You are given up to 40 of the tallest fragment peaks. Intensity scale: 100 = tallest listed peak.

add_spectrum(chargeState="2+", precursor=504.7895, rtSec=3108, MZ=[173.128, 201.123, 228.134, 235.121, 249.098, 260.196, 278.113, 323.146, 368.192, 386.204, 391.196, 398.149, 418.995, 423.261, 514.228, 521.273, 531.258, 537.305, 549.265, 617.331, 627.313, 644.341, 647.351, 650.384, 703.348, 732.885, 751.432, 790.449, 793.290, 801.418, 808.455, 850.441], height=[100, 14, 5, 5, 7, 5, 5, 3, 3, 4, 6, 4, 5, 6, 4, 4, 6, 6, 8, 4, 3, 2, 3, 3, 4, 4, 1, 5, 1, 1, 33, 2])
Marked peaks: 260.196 = y(2), 423.261 = y(3), 537.305 = y(4), 650.384 = y(5), 751.432 = y(6), 808.455 = y(7), 201.123 = b(2), 790.449 = y(7)-H2O, 173.128 = a(2), 228.134 = int LN, 278.113 = int NY, 386.204 = int GTLN, 391.196 = int LNY
Ranked matches:
1) TVGTLNYIK: 99%
Mods: none
Chemical formula: C46H77N11O14
Calculated monoisotopic mass: 1007.5651 Da
Matched intensity: 73%
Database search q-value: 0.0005
Protein match: von Willebrand factor (vwf, A0ABM3CDC4)
Neutral mass: 1007.564 Da
Stretches of unproven order: T1-V2, I8-K9

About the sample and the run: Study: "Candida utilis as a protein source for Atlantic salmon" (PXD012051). The sample material stems from Salmo salar. Recorded for this sample: material: blood plasma. The proteins underwent trypsin digestion. Tandem mass spectra were obtained on Q Exactive.